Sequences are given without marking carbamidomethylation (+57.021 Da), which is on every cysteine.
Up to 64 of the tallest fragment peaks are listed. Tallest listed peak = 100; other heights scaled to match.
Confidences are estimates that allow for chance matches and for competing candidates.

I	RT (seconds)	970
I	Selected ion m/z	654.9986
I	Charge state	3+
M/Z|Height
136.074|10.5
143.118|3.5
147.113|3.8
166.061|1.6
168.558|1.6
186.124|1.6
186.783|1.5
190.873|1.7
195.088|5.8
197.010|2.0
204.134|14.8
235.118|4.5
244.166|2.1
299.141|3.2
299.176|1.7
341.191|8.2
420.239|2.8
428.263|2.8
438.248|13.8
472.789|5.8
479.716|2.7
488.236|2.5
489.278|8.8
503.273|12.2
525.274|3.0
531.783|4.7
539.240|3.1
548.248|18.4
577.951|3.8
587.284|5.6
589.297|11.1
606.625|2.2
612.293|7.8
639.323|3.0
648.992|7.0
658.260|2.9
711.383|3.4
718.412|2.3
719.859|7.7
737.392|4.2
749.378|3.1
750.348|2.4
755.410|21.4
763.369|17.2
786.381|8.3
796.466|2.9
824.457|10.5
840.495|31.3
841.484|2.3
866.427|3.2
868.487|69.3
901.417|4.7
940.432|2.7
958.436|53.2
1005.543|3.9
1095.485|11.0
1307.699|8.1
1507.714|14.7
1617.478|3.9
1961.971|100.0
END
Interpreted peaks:
y1 +K	147.11
y2 +G	204.13
y3 +H	341.19
y4 +P	438.25
y5 +S	525.27
y6 +N	639.32
y7 +F	786.38
y8 +D	901.42
y9 +G	958.44
y9++	479.72
y10 +H	1095.49
y10++	548.25
b4	428.26
b7 +PET	755.41
b8 +I	868.49
b9 +H	1005.54
b9++	503.27
b10++ +G	531.78
b11++ +D	589.30
b13++ +FN	719.86
b14++ +S	763.37
y2-H2O	186.12
y9-H2O	940.43
y10-H2O++	539.24
b7-H2O	737.39
b14-H2O	1507.71
a2	143.12
a3	244.17
a8	840.50
p-H2O+++	648.99
int. HG	195.09
int. PH	235.12
What it could be:
1. GLTRPETIHGDFNSPHGK [99%]
Mods: none
Calculated mass: 1961.9708 Da
Precursor mass error: +1.6 ppm
Order taken from the database: G1-R4, P5-T7

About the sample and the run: Taxon: Sordaria macrospora. Sample conditions: strain: R19027 (wild type); genotype: wild type; genome: PRJNA391581; material: mycelium; time: 7 days; medium: BMM liquid medium; method: trypsin digestion, pH 8. The peptides result from digestion with trypsin.